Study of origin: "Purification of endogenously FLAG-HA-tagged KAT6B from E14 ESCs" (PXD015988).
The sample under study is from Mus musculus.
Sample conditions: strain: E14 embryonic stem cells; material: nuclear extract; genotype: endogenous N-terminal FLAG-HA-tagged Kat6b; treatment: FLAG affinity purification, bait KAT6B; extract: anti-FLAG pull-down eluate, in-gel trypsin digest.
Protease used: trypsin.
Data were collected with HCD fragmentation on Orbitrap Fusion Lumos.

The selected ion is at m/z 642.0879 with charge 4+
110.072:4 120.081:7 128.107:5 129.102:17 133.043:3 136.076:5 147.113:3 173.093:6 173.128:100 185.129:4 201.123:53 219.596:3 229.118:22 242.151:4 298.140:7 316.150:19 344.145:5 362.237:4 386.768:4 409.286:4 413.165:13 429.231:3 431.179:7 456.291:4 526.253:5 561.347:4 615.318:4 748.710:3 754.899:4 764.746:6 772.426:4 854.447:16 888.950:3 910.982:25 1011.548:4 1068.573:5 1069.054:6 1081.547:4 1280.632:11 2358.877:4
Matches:
1. SLDLDSIIAEVKAQYEDIAQKSK as its M+1 isotope (55%)
Neutral mass: 2564.322 Da (M+1 peak)
Annotated peaks:
110.072 4 n/a
120.081 7 n/a
128.107 5 n/a
129.102 17 y1-H2O
133.043 3 n/a
136.076 5 imm(Y)
147.113 3 y1
173.093 6 n/a
173.128 100 a2
185.129 4 int. IA
201.123 53 b2
219.596 3 n/a
229.118 22 int. LD
242.151 4 n/a
298.140 7 b3-H2O
316.150 19 b3
344.145 5 int. DLD
362.237 4 y3
386.768 4 n/a
409.286 4 n/a
413.165 13 n/a
429.231 3 b4
431.179 7 int. DLDS
456.291 4 n/a
526.253 5 b5-H2O
561.347 4 n/a
615.318 4 n/a
748.710 3 n/a
754.899 4 n/a
764.746 6 n/a
772.426 4 y7-NH3
854.447 16 y15^2+
888.950 3 n/a
910.982 25 y16^2+
1011.548 4 n/a
1068.573 5 y19^2+
1069.054 6 n/a
1081.547 4 y9
1280.632 11 y11
2358.877 4 n/a